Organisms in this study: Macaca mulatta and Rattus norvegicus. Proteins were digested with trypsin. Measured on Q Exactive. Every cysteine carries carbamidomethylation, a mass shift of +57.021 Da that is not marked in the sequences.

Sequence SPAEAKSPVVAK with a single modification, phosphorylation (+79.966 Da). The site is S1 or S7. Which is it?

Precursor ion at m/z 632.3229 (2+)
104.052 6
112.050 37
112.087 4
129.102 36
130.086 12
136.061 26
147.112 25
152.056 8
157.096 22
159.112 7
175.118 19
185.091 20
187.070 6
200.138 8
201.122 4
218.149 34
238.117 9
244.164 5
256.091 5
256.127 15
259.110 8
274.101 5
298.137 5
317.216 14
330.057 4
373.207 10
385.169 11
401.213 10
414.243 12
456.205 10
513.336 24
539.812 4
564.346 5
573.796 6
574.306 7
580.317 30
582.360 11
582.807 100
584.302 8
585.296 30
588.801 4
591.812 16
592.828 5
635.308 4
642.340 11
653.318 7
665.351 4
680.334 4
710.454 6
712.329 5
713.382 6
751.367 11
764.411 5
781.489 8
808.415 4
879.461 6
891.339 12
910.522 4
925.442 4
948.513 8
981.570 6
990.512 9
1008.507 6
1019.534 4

The site is S7, and the peptide is written SPAEAKS[Phospho]PVVAK. For b2 at 185.091, b3 at 256.127 and b4 at 385.169, S7 gives a match and placement on S1 gives none.

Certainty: 0.99
Fragment ions:
  129.102 y1-H2O
  130.086 y1-NH3
  147.112 y1
  157.096 a2
  185.091 b2
  200.138 y2-H2O
  201.122 y2-NH3
  218.149 y2
  238.117 b3-H2O
  256.127 b3
  298.137 int. PAE
  317.216 y3
  385.169 b4
  456.205 b5
  513.336 y5
  539.812 y11-H3PO4^2
  582.360 y6-H3PO4
  584.302 b6
  588.801 y11^2
  653.318 b7-H3PO4
  680.334 y6
  710.454 y7-H3PO4
  781.489 y8-H3PO4
  879.461 y8
  910.522 y9-H3PO4
  948.513 b10-H3PO4
  981.570 y10-H3PO4
  1008.507 y9